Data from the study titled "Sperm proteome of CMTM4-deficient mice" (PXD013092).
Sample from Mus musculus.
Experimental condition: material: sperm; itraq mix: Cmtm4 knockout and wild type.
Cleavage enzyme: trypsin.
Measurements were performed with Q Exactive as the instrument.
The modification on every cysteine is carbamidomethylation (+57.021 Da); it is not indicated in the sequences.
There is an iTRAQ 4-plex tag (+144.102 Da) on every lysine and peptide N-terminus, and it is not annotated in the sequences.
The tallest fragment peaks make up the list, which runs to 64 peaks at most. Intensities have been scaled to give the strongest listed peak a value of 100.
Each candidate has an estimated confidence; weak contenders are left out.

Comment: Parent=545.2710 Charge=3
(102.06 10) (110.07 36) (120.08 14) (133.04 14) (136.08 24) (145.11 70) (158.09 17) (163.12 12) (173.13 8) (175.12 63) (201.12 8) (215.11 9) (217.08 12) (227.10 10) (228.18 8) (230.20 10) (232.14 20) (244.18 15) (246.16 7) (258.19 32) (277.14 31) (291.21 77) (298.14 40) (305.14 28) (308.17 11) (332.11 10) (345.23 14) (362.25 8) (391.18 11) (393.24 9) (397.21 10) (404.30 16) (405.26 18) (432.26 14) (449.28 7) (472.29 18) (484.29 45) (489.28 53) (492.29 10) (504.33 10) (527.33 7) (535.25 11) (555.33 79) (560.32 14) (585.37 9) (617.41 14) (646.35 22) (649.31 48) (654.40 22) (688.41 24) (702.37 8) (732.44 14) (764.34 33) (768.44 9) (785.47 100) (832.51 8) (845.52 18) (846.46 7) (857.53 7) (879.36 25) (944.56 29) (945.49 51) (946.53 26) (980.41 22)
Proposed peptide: LPEAVTDDCGSLGR (firm)
PTMs: only the fixed ones | Chemical formula: C64[13C]3H112N19[15N]O25S | Theoretical neutral mass: 1632.7899 Da | Intensity explained: 46% | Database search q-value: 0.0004 | Source protein: Prominin-2 (Prom2, Q3UUY6) | Location: 22-35 | Species: Mus musculus | Measured neutral mass: 1632.791 Da | Cleavage: one end was not made by the enzyme | Stretches of unproven order: P2-E3
Assigned peaks: 102.06 (imm. E) | 133.04 (imm. C(cam)) | 145.11 (cleaved tag) | 158.09 (y1-NH3) | 175.12 (y1) | 215.11 (y2-NH3) | 230.20 (a1) | 232.14 (y2) | 258.19 (b1) | 298.14 (internal PEA) | 332.11 (internal TDD) | 345.23 (y3) | 397.21 (internal PEAV) | 432.26 (y4) | 484.29 (b3) | 489.28 (y5) | 527.33 (a4) | 555.33 (b4) | 649.31 (y6) | 654.40 (b5) | 764.34 (y7) | 879.36 (y8) | 980.41 (y9)